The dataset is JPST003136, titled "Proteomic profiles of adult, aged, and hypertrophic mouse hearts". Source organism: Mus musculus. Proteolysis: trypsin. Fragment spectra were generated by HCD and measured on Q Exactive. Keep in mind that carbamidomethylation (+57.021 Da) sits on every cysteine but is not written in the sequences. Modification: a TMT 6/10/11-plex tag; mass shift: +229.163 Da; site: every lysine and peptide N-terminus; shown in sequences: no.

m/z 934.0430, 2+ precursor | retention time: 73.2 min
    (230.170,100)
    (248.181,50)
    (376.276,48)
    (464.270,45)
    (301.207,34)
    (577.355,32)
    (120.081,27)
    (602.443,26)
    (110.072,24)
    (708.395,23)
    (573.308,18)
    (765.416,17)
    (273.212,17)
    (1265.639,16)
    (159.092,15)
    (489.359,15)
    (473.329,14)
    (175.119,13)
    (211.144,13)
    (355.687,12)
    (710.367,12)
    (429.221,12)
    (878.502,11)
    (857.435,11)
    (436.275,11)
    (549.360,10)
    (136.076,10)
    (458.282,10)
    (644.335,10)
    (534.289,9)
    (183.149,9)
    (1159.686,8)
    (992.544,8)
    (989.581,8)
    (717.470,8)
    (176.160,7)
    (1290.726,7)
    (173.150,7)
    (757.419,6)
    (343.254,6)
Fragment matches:
- 136.076: imm Y
- 230.170: cleaved tag
- 273.212: a1
- 301.207: b1
- 376.276: y1
- 436.275: a2
- 464.270: b2
- 489.359: y2
- 549.360: a3
- 577.355: b3
- 602.443: y3
- 708.395: b4
- 717.470: y4
- 765.416: b5
- 878.502: b6
- 989.581: y7
- 992.544: b7
- 1159.686: y9
- 1265.639: b10
- 1290.726: y10
Call: AYLMGLNSADLLK
How sure: 99%
Modified residues: only the fixed ones
Chemical formula: C79[13C]8H145N17[15N]2O23S
Monoisotopic mass: 1866.0691 Da
Mass error: +1.3 ppm
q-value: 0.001
Neutral mass: 1866.071 Da
Peptide ends: one end was not made by the enzyme
Residues whose order the peaks leave open: S8-A9